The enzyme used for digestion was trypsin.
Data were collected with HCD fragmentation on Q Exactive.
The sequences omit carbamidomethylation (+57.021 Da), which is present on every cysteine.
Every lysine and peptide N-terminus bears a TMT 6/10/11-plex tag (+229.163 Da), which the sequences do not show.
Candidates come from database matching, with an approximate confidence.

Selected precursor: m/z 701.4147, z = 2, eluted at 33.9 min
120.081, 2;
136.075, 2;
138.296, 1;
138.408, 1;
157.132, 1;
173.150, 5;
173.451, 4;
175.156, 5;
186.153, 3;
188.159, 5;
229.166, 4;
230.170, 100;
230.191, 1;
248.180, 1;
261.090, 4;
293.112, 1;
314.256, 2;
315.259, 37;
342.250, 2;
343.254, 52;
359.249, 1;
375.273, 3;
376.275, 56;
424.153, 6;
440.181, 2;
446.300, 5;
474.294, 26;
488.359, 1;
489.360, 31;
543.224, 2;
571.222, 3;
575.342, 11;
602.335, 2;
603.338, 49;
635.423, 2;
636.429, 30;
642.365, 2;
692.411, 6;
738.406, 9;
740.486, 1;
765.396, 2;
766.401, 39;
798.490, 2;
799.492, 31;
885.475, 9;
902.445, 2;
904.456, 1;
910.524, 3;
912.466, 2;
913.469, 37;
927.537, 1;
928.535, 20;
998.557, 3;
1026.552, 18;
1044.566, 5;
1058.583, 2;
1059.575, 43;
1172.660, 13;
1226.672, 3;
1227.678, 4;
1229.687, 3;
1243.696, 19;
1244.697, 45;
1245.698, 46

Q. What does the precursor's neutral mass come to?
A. 1400.815 Da, where the mass equals 2 times (m/z − 1.00728).

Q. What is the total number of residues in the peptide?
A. Its length is 7 residues.

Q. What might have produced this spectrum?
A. IMEYFIK
Confidence: firm, 99%
Runners-up: none in contention

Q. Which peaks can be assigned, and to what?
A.
- y1, 376.275
- y2, 489.360
- y3, 636.429
- y4, 799.492
- y5, 928.535
- y6, 1059.575
- b1, 343.254
- b2, 474.294
- b3, 603.338
- b4, 766.401
- b5, 913.469
- b6, 1026.552
- y1-NH3, 359.249
- y5-H2O, 910.524
- a1, 315.259
- a2, 446.300
- a3, 575.342
- a4, 738.406
- a5, 885.475
- a6, 998.557
- p-H2O++, 692.411
- int. ME, 261.090
- int. EY, 293.112
- int. MEY, 424.153
- int. EYF, 440.181
- int. MEYF, 571.222
- F immonium, 120.081
- Y immonium, 136.075
- intact tag, 230.170